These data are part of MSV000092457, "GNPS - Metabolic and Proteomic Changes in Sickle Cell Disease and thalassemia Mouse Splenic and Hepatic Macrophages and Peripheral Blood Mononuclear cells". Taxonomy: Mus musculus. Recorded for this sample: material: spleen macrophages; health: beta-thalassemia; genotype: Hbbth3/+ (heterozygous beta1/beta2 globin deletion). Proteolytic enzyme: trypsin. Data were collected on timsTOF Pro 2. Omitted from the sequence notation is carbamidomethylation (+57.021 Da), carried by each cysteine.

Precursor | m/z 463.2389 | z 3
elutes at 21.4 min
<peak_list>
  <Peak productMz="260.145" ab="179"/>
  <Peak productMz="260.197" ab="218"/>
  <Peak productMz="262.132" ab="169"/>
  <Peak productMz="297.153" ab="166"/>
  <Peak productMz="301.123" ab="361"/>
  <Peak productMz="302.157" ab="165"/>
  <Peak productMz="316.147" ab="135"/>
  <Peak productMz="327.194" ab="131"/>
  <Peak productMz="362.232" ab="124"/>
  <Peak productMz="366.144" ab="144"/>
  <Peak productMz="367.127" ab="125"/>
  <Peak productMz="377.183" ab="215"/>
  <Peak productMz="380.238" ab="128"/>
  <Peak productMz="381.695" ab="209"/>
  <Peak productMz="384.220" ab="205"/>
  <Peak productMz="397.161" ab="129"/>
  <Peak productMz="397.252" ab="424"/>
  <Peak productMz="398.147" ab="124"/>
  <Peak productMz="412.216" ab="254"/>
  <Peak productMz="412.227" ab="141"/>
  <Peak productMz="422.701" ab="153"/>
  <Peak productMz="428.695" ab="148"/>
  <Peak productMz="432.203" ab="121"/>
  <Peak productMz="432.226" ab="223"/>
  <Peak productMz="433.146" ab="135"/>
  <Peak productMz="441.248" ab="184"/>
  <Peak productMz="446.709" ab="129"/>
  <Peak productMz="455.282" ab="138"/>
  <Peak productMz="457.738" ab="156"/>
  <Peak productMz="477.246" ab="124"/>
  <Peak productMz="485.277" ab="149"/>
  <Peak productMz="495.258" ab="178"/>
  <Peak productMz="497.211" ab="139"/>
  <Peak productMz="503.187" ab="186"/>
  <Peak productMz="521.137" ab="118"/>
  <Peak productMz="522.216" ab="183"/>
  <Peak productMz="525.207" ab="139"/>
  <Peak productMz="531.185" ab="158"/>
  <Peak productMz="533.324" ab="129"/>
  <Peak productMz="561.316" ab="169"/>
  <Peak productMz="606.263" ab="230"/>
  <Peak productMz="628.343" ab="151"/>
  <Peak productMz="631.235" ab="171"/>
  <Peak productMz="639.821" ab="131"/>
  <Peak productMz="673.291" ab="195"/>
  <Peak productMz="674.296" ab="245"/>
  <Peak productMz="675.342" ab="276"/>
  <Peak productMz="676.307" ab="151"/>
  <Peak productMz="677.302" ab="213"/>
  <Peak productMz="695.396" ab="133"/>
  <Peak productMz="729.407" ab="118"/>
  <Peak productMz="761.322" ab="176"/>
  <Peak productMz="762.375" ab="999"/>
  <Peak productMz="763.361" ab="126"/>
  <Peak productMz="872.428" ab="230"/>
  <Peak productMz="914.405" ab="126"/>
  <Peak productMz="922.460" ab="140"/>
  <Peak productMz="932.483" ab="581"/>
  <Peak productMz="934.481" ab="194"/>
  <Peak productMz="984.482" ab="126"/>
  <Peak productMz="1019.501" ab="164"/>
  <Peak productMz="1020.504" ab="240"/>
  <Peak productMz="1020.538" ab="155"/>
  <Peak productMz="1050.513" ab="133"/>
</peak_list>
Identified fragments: [(260.20, "y_2+"), (397.25, "y_3+"), (675.34, "y_5+"), (762.38, "y_6+"), (381.70, "y_6++"), (932.48, "y_8+"), (1019.50, "y_9+"), (457.74, "y_8-H2O++"), (495.26, "b_6-H2O+"), (316.15, "int LSD"), (503.19, "int SDYH")]
Putative IDs: {"LTGPSGLSDYHLK": "almost certain"}
Calculated mass: 1386.7143 Da | Mass error: -14.0 ppm | Cleavages seen: 6 of 12 | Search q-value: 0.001 | Stretches of unproven order: L1-P4, G6-L7, D9-Y10, L12-K13